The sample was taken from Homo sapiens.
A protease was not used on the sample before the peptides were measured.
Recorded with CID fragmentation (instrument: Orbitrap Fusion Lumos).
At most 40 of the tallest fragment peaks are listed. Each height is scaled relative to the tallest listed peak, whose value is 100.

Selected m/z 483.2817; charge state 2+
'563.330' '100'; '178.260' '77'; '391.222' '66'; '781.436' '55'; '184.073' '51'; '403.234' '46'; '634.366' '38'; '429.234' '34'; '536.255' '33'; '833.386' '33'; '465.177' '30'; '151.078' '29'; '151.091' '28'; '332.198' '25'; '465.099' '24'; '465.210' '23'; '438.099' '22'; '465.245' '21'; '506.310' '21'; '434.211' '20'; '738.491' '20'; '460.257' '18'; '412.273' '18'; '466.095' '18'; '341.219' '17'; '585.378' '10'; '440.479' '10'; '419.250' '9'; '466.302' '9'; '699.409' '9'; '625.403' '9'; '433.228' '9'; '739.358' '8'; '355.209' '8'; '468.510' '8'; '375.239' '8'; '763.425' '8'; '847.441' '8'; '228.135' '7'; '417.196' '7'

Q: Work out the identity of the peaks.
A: {"y(4)": 506.310, "y(5)": 563.330, "y(6)": 634.366, "y(7)": 781.436, "y(7) 2+": 391.222, "b(3)": 332.198, "b(4)": 403.234, "b(5)": 460.257, "b(7)": 763.425, "a(4)": 375.239}

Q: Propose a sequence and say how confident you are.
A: ALFAGFRAL, probability 0.99